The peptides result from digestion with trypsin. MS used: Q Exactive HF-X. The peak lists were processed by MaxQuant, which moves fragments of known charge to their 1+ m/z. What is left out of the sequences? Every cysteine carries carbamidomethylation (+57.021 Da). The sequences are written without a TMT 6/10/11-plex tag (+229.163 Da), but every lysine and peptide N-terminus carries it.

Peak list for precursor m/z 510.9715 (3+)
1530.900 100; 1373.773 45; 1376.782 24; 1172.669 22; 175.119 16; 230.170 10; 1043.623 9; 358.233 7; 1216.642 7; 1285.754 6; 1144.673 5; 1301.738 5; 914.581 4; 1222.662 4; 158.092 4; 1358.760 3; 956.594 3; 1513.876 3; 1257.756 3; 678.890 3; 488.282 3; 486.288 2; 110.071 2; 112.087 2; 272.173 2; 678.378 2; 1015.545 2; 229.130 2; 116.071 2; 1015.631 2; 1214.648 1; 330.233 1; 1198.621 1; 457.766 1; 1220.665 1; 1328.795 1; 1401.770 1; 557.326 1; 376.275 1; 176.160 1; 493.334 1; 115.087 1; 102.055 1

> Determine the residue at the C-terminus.
R (arginine).

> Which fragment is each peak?
102.055 imm. E | 112.087 imm. R-NH3 | 158.092 y1-NH3 | 175.119 y1 | 229.130 y2-NH3 | 230.170 whole tag | 330.233 a1 | 358.233 b1 | 486.288 b2 | 488.282 y4 | 557.326 b3 | 914.581 b4 | 1015.631 a5 | 1043.623 b5 | 1144.673 a6 | 1172.669 b6 | 1257.756 a7 | 1285.754 b7 | 1530.900 precursor

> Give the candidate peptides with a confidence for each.
QQAKEELAR
ID confidence: very strong